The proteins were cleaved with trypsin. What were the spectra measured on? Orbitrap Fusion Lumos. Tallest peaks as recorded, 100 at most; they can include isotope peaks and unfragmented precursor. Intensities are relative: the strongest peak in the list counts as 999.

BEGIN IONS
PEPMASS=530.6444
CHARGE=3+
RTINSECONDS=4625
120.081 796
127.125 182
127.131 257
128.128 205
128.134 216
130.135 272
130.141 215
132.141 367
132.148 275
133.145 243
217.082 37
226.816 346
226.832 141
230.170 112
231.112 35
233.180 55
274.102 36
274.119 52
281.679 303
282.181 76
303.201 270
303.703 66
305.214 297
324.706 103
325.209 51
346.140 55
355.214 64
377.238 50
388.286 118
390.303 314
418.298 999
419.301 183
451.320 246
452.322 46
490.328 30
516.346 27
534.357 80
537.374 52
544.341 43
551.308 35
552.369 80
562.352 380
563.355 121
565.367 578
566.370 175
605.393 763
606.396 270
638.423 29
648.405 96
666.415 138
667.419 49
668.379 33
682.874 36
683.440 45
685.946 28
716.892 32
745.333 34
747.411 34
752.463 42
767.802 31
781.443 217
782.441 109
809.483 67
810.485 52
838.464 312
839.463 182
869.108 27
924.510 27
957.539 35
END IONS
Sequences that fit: {"(tmtpro)-IFTDGFAT(-h2o)K(tmtpro)": "fairly high"}
Modified residues: a TMTpro tag on the N-terminus, dehydration on T8 and a TMTpro tag on K9
Formula: C63[13C]14H118N12[15N]4O19
Monoisotopic mass: 1588.9110 Da
Share of listed intensity explained: 77%
Cleavages seen: 8 of 8
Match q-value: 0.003
Protein: PA14 domain-containing protein (Bd3184, Q6MIH4)
Position in protein: 122-130
Precursor neutral mass: 1588.911 Da
Order not shown by the fragments: none
Fragment annotation:
mz,ion
451.320,y1
534.357,y2
605.393,y3
303.201,y3^2+
752.463,y4
809.483,y5
924.510,y6
418.298,b1
565.367,b2
666.415,b3
781.443,b4
838.464,b5
516.346,y2-H2O
648.405,b3-H2O
390.303,a1
537.374,a2
638.423,a3
217.082,internal TD
274.102,internal TDG
120.081,immonium F
305.214,cleaved tag
127.125,tag reporter
127.131,tag reporter
128.128,tag reporter
128.134,tag reporter
130.135,tag reporter
130.141,tag reporter
132.141,tag reporter
132.148,tag reporter
133.145,tag reporter
303.703,y3^2+ M+1
419.301,b1 M+1
452.322,y1 M+1
566.370,b2 M+1
606.396,y3 M+1
667.419,b3 M+1
782.441,b4 M+1
810.485,y5 M+1
839.463,b5 M+1